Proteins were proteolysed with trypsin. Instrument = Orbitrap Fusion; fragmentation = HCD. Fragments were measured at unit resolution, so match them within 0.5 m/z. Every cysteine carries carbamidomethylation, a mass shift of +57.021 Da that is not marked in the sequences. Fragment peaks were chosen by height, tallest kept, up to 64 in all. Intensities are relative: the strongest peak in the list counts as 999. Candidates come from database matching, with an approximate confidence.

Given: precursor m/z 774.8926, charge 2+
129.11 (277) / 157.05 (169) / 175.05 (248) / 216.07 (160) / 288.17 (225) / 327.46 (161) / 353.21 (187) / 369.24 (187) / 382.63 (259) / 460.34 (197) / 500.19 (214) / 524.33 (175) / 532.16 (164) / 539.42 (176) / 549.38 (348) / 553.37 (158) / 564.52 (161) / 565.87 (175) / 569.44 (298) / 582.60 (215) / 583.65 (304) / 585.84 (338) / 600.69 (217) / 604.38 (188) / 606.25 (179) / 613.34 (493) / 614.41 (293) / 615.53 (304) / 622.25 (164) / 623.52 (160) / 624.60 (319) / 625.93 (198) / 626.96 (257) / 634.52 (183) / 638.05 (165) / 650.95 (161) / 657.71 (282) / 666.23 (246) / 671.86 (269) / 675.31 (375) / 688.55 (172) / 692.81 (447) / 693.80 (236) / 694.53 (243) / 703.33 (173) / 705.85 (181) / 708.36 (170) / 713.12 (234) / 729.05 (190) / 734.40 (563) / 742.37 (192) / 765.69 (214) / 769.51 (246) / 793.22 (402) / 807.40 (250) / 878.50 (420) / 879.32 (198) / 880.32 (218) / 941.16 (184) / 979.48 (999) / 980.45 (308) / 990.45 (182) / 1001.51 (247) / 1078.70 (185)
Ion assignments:
  157.05 a2 or y1-H2O
  175.05 y1
  288.17 y2
  553.37 b6-NH3
  625.93 y13 2+
  742.37 b8
  807.40 y8
  878.50 y9
  879.32 y9 iso1
  979.48 y10
  980.45 y10 iso1
  1078.70 y11
Rank 1: ALNDGVTANGGSGFIR
Confidence: 0.99
Mods: none; Monoisotopic mass: 1547.7692 Da; Bonds covered: 7 of 15; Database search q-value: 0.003; Observed mass: 1547.771 Da; Stretches of unproven order: A1-N3, D4-G5, N9-F14